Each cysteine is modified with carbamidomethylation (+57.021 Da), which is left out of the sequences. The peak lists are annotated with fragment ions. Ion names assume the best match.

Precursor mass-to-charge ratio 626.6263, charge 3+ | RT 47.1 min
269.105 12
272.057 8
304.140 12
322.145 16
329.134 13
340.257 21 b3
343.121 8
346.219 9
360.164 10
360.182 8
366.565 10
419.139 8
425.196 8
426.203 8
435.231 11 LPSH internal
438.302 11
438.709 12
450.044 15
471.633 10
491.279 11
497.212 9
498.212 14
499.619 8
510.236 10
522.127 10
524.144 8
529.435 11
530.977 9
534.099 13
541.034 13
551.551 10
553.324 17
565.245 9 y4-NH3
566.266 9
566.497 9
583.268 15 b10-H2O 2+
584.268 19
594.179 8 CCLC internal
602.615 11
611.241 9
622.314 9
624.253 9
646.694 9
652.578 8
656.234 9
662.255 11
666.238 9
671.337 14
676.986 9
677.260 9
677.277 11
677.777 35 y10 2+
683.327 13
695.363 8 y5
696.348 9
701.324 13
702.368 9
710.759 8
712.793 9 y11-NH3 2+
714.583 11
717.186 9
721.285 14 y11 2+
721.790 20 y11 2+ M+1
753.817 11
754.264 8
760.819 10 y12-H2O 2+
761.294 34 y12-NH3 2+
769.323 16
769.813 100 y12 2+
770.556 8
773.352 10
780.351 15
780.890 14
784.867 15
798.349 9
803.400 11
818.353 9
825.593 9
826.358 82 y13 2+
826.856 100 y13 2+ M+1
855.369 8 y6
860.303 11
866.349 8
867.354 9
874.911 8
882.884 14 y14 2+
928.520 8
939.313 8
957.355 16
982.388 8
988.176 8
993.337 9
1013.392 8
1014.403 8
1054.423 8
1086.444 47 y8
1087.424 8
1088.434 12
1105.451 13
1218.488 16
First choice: LILPSHMACCLCQFK, 99%
Formula: C81H132N22O21S4
Monoisotopic mass: 1876.8820 Da
Intensity explained: 39%
Bond coverage: 8 of 14
Neutral mass: 1876.857 Da
Order taken from the database: H6-M7, A8-C9, L11-K15

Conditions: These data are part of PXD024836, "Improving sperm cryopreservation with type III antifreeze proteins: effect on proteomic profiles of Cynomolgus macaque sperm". Recorded for this sample: organism: Macaca fascicularis; material: sperm. Protease for the digest: trypsin. The mass spectrometer was timsTOF Pro.